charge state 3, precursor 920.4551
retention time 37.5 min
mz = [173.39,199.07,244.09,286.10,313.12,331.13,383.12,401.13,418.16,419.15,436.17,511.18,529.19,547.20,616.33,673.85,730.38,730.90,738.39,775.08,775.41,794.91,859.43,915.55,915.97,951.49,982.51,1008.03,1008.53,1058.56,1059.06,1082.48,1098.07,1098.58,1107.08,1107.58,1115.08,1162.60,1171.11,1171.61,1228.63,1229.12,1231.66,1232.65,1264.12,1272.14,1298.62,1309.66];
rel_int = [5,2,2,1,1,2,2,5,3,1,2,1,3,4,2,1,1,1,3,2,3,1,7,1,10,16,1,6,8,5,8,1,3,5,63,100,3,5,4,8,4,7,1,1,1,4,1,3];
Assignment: ESSDQPTLAIEELDNSDFVQRPLR (99%)
Mods: none
Formula: C117H187N33O44
Calculated mass: 2758.3410 Da
Share of listed intensity explained: 91%
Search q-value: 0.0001
Protein: Acrylyl-CoA reductase AcuI (acuI, A0A0D8FSF4)
Protein positions: 11-34
Matched peaks:
m/z 915.55: y7+
m/z 1231.66: y10+
m/z 616.33: y10++
m/z 673.85: y11++
m/z 730.38: y12++
m/z 794.91: y13++
m/z 859.43: y14++
m/z 915.97: y15++
m/z 951.49: y16++
m/z 1008.03: y17++
m/z 1058.56: y18++
m/z 1107.08: y19++
m/z 1171.11: y20++
m/z 1228.63: y21++
m/z 1272.14: y22++
m/z 547.20: b5+
m/z 1098.07: y19-H2O++
m/z 1098.58: y19-NH3++
m/z 1162.60: y20-NH3++
m/z 199.07: b2-H2O+
m/z 286.10: b3-H2O+
m/z 401.13: b4-H2O+
m/z 529.19: b5-H2O+
m/z 244.09: internal-DQ
m/z 313.12: internal-SDQ-H2O
m/z 331.13: internal-SDQ
m/z 418.16: internal-SSDQ
m/z 1008.53: y17++ isotope
m/z 1059.06: y18++ isotope
m/z 1107.58: y19++ isotope
m/z 1171.61: y20++ isotope
m/z 1229.12: y21++ isotope
m/z 1232.65: y10+ isotope

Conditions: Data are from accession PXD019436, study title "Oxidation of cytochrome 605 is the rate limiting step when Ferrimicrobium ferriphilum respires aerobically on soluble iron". Material from Ferrimicrobium acidiphilum DSM 19497 was analysed. Experimental condition: run type: fraction series; strain: DSM 19497; material: cells; fraction: basic reverse phase fraction 08. Enzymatic digestion was performed using trypsin. Acquisition: HCD on Orbitrap Fusion.